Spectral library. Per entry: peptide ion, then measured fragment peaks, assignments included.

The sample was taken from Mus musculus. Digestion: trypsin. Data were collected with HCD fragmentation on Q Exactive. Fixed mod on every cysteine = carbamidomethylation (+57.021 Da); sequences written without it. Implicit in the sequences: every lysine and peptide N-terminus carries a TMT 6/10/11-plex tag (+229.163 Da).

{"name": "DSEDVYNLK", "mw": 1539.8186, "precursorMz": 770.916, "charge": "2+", "peak_list": [[1386.708, 0.176], [1385.704, 0.150], [1384.700, 0.068], [1382.700, 0.065], [1368.688, 0.068], [1197.637, 0.062], [1166.551, 0.070], [1052.475, 0.193, "b7"], [980.560, 0.062, "y6"], [938.431, 0.152, "b6"], [865.532, 0.216, "y5"], [775.367, 0.230, "b5"], [766.466, 0.187, "y4"], [762.401, 0.066, "prec-NH3^2+"], [695.392, 0.060], [676.299, 1.000, "b4"], [658.288, 0.065, "b4-H2O"], [604.314, 0.061], [603.402, 0.243, "y3"], [586.379, 0.054, "y3-NH3"], [573.744, 0.115], [561.272, 0.168, "b3"], [533.278, 0.098, "a3"], [489.360, 0.227, "y2"], [469.700, 0.093], [432.230, 0.117, "b2"], [404.235, 0.099, "a2"], [376.276, 0.642, "y1"], [345.197, 0.409, "b1"], [273.213, 0.108], [248.181, 0.075], [230.170, 0.984, "tag ion"], [213.087, 0.061], [188.160, 0.078], [186.153, 0.090], [176.160, 0.081], [175.119, 0.076], [173.150, 0.055], [136.076, 0.088, "Y immonium"], [110.072, 0.113]]}
Est. probability: 99%

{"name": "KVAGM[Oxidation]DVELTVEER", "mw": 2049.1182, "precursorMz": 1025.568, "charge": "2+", "peak_list": [[1829.010, 0.065], [1399.707, 0.090, "y13-CH4SO"], [1300.643, 0.057, "y12-CH4SO"], [1229.599, 0.037, "y11-CH4SO"], [1018.556, 0.044], [1012.619, 0.188, "b6-CH4SO"], [993.568, 1.000, "prec-CH4SO^2+"], [993.065, 0.069], [984.564, 0.049], [974.516, 0.239, "y8"], [972.056, 0.042], [958.612, 0.049], [916.510, 0.037], [899.478, 0.033], [897.587, 0.034, "b5-CH4SO"], [814.553, 0.036, "b4"], [757.536, 0.063, "b3"], [746.404, 0.084, "y6"], [728.437, 0.043], [727.937, 0.036], [718.929, 0.111], [709.917, 0.031], [686.497, 0.087, "b2"], [677.915, 0.053], [677.411, 0.045], [658.502, 0.079, "a2"], [633.323, 0.032, "y5"], [620.870, 0.120], [587.429, 0.316, "b1"], [559.434, 0.105, "a1"], [556.347, 0.035], [532.272, 0.033, "y4"], [506.814, 0.096], [304.162, 0.285, "y2"], [230.170, 0.326, "tag ion"], [175.119, 0.311, "y1"], [158.093, 0.042, "y1-NH3"], [116.071, 0.032], [110.453, 0.050], [110.397, 0.041]]}
Est. probability: 99%

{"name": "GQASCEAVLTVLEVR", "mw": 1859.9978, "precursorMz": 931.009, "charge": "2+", "peak_list": [[1704.881, 0.162], [1703.877, 0.113], [1447.767, 0.109], [1376.728, 0.102], [1145.587, 0.151, "b9"], [1032.499, 0.385, "b8"], [999.620, 0.180, "y9"], [933.431, 0.600, "b7"], [922.499, 0.121, "prec-NH3^2+"], [862.394, 0.354, "b6"], [829.514, 0.143, "y7"], [733.350, 0.108, "b5"], [716.430, 0.103, "y6"], [705.357, 0.102, "a5"], [614.814, 0.110], [573.322, 0.230, "b4"], [516.754, 0.206], [486.288, 0.305, "b3"], [467.219, 0.334], [458.293, 0.178, "a3"], [431.700, 0.178], [415.251, 0.538, "b2"], [387.256, 0.269, "a2"], [362.183, 0.423], [334.188, 0.152], [304.218, 0.120], [296.197, 0.127], [287.192, 0.370, "b1"], [274.188, 1.000, "y2"], [259.197, 0.127, "a1"], [257.161, 0.156, "y2-NH3"], [230.170, 0.746, "tag ion"], [211.144, 0.103], [188.160, 0.104], [183.149, 0.137], [175.119, 0.704, "y1"], [158.093, 0.194, "y1-NH3"], [142.098, 0.111], [120.081, 0.102], [110.072, 0.388]]}
Est. probability: 99%

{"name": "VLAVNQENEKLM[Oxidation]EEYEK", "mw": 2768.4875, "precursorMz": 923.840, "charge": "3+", "peak_list": [[1274.686, 0.064], [1189.633, 0.045], [1133.086, 0.023, "b15^2+"], [1122.588, 0.051, "y7-CH4SO"], [1097.577, 0.048], [1048.048, 0.073], [1047.540, 0.024], [1009.512, 0.079, "y6-CH4SO"], [983.571, 0.064, "b7"], [926.469, 0.060, "y5"], [902.505, 0.303, "prec-CH4SO^3+"], [896.834, 0.068], [879.146, 0.026], [874.493, 0.041], [862.475, 0.043], [861.972, 0.023], [854.537, 0.067, "b6"], [849.001, 0.054, "b11^2+"], [797.428, 0.056, "y4"], [792.459, 0.070, "b10^2+"], [778.463, 0.046], [740.427, 0.055], [726.470, 0.046, "b5"], [668.381, 0.115, "y3"], [619.106, 0.052], [612.430, 0.140, "b4"], [513.361, 0.324, "b3"], [505.321, 0.098, "y2"], [442.324, 0.293, "b2"], [414.329, 0.053, "a2"], [376.276, 0.305, "y1"], [329.239, 0.420, "b1"], [301.244, 0.311, "a1"], [230.171, 1.000, "tag ion"], [229.166, 0.040], [188.160, 0.076], [186.153, 0.050], [176.159, 0.040], [173.150, 0.024], [110.072, 0.066]]}
Est. probability: 99%